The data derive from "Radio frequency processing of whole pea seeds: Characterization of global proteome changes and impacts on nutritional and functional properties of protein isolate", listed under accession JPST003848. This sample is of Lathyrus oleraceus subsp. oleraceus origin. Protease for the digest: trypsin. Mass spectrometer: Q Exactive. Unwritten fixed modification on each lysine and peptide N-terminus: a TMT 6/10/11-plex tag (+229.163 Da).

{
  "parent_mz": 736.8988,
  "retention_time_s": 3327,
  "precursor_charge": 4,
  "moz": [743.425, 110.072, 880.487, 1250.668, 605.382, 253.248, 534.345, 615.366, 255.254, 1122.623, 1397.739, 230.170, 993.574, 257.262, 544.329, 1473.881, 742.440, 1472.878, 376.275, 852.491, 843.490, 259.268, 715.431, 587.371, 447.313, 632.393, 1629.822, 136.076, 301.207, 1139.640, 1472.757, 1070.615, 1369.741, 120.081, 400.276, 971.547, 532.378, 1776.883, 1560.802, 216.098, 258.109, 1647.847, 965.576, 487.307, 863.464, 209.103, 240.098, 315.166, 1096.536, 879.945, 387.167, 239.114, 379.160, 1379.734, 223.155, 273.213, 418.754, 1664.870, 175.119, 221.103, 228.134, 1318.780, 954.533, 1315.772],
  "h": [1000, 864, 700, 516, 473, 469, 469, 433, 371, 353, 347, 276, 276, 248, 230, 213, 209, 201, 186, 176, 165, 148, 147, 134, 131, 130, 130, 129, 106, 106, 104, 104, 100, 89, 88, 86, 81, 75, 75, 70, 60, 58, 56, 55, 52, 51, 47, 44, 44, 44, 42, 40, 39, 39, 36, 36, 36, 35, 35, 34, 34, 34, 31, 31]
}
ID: AVSGAQHIEQFYSQVVQTHASAK (99%)
Modified residues: only the fixed ones; Monoisotopic mass: 2943.5608 Da; Error: +1.8 ppm; Intensity explained: 74%; Bonds covered: 20 of 22; Neutral mass: 2943.566 Da
Identified fragments:
b6: 743.425
imm H: 110.072
b7: 880.487
b10: 1250.668
y4: 605.382
y3: 534.345
b5: 615.366
b11: 1397.739
whole tag: 230.170
b8: 993.574
b4: 544.329
y5: 742.440
y1: 376.275
a7: 852.491
y6: 843.490
a6: 715.431
y4-H2O: 587.371
y2: 447.313
b13-H2O: 1629.822
imm Y: 136.076
b1: 301.207
y8: 1070.615
a11: 1369.741
imm F: 120.081
b2: 400.276
y7: 971.547
b12: 1560.802
int. SQ: 216.098
int. EQ: 258.109
b13: 1647.847
a8: 965.576
b3: 487.307
b7-NH3: 863.464
int. HA: 209.103
int. EQ-H2O: 240.098
int. SQV: 315.166
int. TH: 239.114
int. YSQ: 379.160
b11-H2O: 1379.734
a1: 273.213
int. TH-H2O: 221.103
int. QV: 228.134